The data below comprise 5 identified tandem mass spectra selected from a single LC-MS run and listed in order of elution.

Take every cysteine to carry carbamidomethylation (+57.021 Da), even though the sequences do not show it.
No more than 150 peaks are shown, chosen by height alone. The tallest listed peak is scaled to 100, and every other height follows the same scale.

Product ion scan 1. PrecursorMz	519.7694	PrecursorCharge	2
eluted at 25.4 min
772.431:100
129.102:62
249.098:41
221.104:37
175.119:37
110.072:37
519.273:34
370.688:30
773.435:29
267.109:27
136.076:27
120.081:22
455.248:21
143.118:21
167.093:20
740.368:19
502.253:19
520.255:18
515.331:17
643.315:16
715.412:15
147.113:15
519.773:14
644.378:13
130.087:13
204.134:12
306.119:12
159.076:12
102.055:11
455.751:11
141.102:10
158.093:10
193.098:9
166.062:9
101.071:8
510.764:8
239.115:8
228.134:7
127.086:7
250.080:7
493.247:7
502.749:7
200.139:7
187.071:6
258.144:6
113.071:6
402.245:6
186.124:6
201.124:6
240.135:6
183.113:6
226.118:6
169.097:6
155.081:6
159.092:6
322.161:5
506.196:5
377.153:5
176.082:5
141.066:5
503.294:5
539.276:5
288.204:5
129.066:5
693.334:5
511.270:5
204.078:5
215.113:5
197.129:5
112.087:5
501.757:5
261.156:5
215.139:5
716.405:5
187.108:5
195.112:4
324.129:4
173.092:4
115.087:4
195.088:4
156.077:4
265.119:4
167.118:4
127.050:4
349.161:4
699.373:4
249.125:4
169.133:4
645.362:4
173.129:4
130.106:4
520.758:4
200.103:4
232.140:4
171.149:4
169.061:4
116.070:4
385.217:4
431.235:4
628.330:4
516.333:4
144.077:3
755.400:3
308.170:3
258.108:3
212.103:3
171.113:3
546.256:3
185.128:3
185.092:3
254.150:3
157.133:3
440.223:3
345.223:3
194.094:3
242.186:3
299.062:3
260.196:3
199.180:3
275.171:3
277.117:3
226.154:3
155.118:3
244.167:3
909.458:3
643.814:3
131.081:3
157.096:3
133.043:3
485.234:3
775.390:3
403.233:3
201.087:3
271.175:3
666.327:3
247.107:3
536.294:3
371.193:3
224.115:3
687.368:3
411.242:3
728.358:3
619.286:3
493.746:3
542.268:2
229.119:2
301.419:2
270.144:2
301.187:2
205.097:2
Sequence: EHGAELNLR, probability 0.99
Elemental formula: C43H71N15O15
Explained intensity: 37%
Peak labels: 102.06 a1, 110.07 Imm-H, 112.09 Imm-R-NH3, 158.09 y1-NH3, 175.12 y1, 239.12 a2, 249.10 b2-H2O, 258.11 internal GAE, 267.11 b2, 271.18 y2-NH3, 288.20 y2, 306.12 b3-H2O, 324.13 b3, 371.19 internal GAEL, 377.15 b4-H2O, 385.22 y3-NH3, 402.25 y3, 455.25 y8++, 455.75 y8++ 13C, 506.20 b5-H2O, 510.76 parent-H2O++, 511.27 parent-H2O++ 13C, 515.33 y4, 516.33 y4 13C, 519.77 parent++, 619.29 b6-H2O, 644.38 y5, 715.41 y6, 755.40 y7-NH3, 772.43 y7, 773.44 y7 13C

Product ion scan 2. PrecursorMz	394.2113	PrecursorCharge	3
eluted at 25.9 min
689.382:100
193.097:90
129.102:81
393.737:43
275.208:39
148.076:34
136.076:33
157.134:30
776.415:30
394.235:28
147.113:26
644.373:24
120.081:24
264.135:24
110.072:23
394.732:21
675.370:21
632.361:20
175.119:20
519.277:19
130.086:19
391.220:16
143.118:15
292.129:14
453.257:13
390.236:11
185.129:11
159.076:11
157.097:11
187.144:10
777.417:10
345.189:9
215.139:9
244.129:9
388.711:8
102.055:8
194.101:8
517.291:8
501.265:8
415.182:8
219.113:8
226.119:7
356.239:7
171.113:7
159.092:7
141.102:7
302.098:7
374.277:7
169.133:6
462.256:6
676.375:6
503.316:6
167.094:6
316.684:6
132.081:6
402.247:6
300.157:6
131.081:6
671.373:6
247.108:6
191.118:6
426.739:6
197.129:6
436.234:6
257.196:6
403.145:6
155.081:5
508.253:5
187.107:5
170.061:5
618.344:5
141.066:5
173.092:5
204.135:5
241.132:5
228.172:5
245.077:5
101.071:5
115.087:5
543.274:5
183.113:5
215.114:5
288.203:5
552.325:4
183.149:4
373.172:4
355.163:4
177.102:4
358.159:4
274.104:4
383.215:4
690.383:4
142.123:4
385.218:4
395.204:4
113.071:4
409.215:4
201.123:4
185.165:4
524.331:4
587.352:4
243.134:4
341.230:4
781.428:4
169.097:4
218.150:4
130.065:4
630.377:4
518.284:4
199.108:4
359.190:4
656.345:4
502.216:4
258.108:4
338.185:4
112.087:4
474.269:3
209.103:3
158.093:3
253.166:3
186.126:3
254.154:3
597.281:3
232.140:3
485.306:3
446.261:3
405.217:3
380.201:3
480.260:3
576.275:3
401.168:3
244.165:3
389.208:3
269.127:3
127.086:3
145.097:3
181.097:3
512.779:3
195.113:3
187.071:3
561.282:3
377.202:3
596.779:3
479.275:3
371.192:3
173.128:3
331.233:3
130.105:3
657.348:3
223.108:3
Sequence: FTRTCNILR, probability 0.85
Elemental formula: C50H85N17O14S
Explained intensity: 10%
Peak labels: 112.09 Imm-R-NH3, 120.08 Imm-F, 158.09 y1-NH3, 175.12 y1, 288.20 y2, 338.19 y5++, 380.20 y6-NH3++, 388.71 y6++, 517.29 y8++, 675.37 y5, 676.38 y5 13C, 776.42 y6, 777.42 y6 13C

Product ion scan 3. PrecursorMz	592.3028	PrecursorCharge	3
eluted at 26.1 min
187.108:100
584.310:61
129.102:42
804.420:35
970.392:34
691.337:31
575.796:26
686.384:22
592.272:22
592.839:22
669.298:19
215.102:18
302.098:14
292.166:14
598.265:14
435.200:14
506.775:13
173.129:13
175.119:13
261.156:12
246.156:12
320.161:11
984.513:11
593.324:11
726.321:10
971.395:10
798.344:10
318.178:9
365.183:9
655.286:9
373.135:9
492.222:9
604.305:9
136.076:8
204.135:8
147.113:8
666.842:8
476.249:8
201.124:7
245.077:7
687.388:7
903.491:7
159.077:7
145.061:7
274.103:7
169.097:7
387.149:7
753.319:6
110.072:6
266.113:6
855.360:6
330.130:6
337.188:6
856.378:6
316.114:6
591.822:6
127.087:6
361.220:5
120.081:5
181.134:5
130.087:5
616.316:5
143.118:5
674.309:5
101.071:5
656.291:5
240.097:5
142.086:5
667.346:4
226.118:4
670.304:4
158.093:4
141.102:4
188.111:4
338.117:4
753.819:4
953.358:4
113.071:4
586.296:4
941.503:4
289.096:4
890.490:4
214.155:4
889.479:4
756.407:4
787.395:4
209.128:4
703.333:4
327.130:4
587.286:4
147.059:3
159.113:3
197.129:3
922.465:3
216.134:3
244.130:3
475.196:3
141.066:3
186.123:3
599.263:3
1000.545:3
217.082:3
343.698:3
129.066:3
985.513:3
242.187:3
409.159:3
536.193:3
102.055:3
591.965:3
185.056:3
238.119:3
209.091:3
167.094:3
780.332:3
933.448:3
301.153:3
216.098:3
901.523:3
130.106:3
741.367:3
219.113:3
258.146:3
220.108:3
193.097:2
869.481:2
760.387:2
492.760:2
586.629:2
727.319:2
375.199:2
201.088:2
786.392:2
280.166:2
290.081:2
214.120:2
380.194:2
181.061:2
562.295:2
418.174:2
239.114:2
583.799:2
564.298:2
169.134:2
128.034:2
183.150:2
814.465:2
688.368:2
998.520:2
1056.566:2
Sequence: QQSVTGSADSKPIDVSR, probability 0.90
Elemental formula: C72H123N23O29
Explained intensity: 10%
Peak labels: 101.07 a1, 158.09 y1-NH3, 175.12 y1, 239.11 b2-H2O, 240.10 b2-NH3, 327.13 b3-NH3, 343.70 y6++, 361.22 y3, 476.25 y4, 586.30 parent-H2O+++, 586.63 parent-H2O+++ 13C, 616.32 y12++, 666.84 y13++, 667.35 y13++ 13C, 686.38 y6, 687.39 y6 13C, 856.38 b9-H2O, 998.52 y9-H2O

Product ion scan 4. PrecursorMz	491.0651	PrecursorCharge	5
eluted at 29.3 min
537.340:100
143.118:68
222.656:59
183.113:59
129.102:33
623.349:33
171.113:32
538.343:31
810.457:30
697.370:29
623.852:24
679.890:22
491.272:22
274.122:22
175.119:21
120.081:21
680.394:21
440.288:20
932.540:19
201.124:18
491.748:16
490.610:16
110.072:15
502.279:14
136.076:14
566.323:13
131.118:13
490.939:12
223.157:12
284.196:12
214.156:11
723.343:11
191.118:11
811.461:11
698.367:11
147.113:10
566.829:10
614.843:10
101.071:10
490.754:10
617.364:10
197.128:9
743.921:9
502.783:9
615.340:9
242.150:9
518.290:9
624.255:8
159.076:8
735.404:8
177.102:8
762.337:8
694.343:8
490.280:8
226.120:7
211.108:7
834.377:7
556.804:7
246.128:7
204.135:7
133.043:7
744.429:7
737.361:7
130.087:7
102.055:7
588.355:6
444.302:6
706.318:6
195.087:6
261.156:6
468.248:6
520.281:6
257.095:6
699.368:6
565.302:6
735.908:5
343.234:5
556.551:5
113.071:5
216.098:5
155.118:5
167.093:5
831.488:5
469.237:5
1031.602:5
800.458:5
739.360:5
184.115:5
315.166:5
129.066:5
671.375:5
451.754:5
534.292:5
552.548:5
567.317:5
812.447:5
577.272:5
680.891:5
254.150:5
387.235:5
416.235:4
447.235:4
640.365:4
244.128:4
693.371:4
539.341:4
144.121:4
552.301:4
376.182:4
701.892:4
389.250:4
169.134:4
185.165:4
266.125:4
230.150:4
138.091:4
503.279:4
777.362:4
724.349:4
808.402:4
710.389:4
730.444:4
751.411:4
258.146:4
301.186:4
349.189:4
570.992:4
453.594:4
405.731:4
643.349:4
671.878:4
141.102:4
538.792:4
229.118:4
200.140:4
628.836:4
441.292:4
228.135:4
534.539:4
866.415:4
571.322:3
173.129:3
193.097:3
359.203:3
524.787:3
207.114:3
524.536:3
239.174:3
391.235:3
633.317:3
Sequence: EVAGHTEQLQINKTEITDLRR, probability 0.99
Elemental formula: C103H175N33O36
Explained intensity: 28%
Peak labels: 101.07 Imm-Q, 102.06 a1, 110.07 Imm-H, 175.12 y1, 201.12 a2, 211.11 b2-H2O, 222.66 y3++, 223.16 y3++ 13C, 228.14 internal VAG, 229.12 b2, 266.13 internal AGH, 387.24 y6++, 444.30 y3, 451.75 y7++, 453.59 y11+++, 502.28 y8++, 502.78 y8++ 13C, 566.32 y9++, 566.83 y9++ 13C, 577.27 b6-H2O, 614.84 y10-NH3++, 615.34 y10-NH3++ 13C, 623.35 y10++, 623.85 y10++ 13C, 643.35 y5-NH3, 671.38 y11-NH3++, 671.88 y11-NH3++ 13C, 679.89 y11++, 680.39 y11++ 13C, 680.89 y11++ 13C2, 706.32 b7-H2O, 735.40 y12-NH3++, 735.91 y12-NH3++ 13C, 743.92 y12++, 744.43 y12++ 13C, 800.46 y13++, 834.38 b8-H2O

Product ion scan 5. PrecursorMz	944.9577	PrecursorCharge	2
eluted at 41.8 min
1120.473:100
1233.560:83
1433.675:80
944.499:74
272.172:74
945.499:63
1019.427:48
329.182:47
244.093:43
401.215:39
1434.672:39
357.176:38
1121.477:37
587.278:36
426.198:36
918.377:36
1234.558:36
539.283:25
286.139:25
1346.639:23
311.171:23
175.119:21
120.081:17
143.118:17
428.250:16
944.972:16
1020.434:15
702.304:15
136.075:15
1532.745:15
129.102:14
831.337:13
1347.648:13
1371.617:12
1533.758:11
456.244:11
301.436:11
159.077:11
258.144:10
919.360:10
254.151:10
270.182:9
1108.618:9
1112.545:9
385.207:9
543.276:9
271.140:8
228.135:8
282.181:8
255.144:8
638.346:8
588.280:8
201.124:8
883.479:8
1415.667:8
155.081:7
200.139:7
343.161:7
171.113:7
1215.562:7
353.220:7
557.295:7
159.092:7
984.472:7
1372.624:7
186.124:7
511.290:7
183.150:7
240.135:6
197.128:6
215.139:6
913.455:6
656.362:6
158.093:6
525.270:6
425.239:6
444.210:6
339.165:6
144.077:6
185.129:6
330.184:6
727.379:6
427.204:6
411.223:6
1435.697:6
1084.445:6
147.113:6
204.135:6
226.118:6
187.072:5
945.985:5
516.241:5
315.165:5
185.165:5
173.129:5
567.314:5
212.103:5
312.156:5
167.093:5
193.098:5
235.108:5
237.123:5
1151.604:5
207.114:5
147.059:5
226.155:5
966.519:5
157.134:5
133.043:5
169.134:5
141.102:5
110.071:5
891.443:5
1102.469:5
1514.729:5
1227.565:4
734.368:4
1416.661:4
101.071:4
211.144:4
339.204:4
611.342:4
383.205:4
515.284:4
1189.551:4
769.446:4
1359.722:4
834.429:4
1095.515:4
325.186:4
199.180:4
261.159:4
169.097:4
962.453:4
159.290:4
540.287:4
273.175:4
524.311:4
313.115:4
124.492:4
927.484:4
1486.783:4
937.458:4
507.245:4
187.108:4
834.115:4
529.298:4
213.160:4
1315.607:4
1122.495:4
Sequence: ADGLVSLLTTSEDADEPR, probability 0.99
Elemental formula: C78H129N21O33
Explained intensity: 59%
Peak labels: 143.12 internal GL-CO, 158.09 y1-NH3, 159.08 a2, 169.10 internal VS-H2O, 171.11 internal GL, 173.13 internal SL-CO, 175.12 y1, 185.17 internal LV-CO, 187.07 b2, 187.11 internal VS, 197.13 internal LT-H2O, 201.12 internal SL, 213.16 internal LV, 215.14 internal LT, 244.09 b3, 255.14 y2-NH3, 270.18 internal GLV, 272.17 y2, 273.18 y2 13C, 286.14 internal DGL, 329.18 a4, 330.18 a4 13C, 339.17 b4-H2O, 357.18 b4, 383.21 y3-H2O, 385.21 internal DGLV, 401.22 y3, 428.25 a5, 456.24 b5, 515.28 a6, 516.24 y4, 525.27 b6-H2O, 543.28 b6, 587.28 y5, 588.28 y5 13C, 638.35 b7-H2O, 656.36 b7, 702.30 y6, 769.45 b8, 918.38 y8, 1019.43 y9, 1020.43 y9 13C, 1102.47 y10-H2O, 1120.47 y10, 1121.48 y10 13C, 1233.56 y11, 1234.56 y11 13C, 1346.64 y12, 1347.65 y12 13C, 1415.67 y13-H2O, 1416.66 y13-H2O 13C, 1433.68 y13, 1434.67 y13 13C, 1514.73 y14-H2O, 1532.75 y14, 1533.76 y14 13C

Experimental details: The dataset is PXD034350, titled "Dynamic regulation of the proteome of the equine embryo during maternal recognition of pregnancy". Sample organism: Equus caballus. Conditions of this sample: material: embryo (conceptus). Peptides were generated by digestion with trypsin. Mass spectrometer: Q Exactive HF. Fragmentation method: HCD.